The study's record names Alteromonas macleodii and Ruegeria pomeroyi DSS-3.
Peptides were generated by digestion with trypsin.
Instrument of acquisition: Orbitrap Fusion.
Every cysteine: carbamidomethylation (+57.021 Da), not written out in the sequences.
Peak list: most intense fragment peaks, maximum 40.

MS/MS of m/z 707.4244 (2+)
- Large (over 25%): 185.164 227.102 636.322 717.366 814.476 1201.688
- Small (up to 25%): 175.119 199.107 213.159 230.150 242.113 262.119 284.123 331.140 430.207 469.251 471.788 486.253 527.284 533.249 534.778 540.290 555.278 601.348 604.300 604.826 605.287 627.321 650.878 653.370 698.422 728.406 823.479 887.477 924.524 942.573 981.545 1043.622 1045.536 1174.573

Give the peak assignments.
y1	175.119
y7	814.476
y8	942.573
y8++	471.788
y9	1043.622
y11	1201.688
y11++	601.348
y12++	650.878
b2	213.159
a2	185.164
prec-H2O++	698.422
PTIQS internal	527.284

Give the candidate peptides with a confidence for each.
LVGTTKPTIQSIR
Assignment confidence: very strong

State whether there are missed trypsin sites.
No, none.